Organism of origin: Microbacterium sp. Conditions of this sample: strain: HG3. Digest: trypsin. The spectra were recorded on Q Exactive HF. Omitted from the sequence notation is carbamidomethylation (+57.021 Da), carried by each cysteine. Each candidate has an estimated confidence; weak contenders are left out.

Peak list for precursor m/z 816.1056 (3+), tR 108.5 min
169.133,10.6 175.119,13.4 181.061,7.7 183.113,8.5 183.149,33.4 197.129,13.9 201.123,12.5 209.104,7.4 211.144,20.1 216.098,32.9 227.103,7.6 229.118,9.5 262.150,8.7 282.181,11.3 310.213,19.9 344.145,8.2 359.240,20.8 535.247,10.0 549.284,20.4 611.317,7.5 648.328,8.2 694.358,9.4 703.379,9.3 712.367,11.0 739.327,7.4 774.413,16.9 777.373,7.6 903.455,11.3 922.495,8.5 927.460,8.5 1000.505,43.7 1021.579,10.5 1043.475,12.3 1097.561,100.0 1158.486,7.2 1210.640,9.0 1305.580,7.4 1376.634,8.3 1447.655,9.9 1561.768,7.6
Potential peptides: {"SQPVLWDTPLVLPPEASAADALR": "45%", "SQPVLWDTPIVLPPEASAADALR": "45%"}
These differ only by I and L, which have the same mass.
Neutral mass: 2445.295 Da
What each peak is (best match): 1097.561: y11; 1000.505: y10; 183.149: PL-CO internal; 216.098: b2; 359.240: y3; 549.284: y11^2+; 211.144: PL internal; 310.213: PVL internal; 774.413: y8; 197.129: PV internal; 175.119: y1; 903.455: y9; 712.367: PVLWDT internal; 169.133: PV-CO internal; 694.358: b6-NH3; 703.379: y7; 1210.640: y12; 927.460: b8; 227.103: PE internal; 611.317: PVLWD internal